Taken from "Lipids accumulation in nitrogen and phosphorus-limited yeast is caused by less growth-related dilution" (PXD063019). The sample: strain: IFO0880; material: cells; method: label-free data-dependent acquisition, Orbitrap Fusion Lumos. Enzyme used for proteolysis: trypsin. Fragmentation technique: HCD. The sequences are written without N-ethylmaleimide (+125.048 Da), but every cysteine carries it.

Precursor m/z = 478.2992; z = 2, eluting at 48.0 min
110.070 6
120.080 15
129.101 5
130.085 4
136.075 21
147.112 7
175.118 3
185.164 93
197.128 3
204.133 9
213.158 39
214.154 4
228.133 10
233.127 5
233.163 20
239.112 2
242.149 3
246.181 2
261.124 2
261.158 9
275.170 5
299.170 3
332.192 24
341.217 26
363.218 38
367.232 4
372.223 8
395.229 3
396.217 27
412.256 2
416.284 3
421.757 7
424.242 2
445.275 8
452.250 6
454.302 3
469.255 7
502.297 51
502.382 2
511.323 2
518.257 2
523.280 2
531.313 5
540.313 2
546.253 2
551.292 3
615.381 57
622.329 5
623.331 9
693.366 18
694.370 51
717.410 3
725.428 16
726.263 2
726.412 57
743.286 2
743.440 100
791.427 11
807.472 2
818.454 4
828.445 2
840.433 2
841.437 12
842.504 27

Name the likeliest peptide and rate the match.
- IVQLGLGAGK 99%

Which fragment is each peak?
129.101 [y1-18], 130.085 [y1-17], 147.112 [y1], 185.164 [a2], 204.133 [y2], 213.158 [b2], 214.154 [int QL-28], 228.133 [int VQ], 242.149 [int QL], 275.170 [y3], 299.170 [int QLG], 332.192 [y4], 341.217 [b3], 372.223 [y8^2+], 412.256 [int QLGL], 421.757 [y9^2+], 445.275 [y5], 454.302 [b4], 502.297 [y6], 511.323 [b5], 615.381 [y7], 726.412 [y8-17], 743.440 [y8], 842.504 [y9]
Probable co-eluting peptide: LFAAQTFR [z=2] - 175.118 [y1], 261.158 [b2], 551.292 [y4], 622.329 [y5], 693.366 [y6], 840.433 [y7]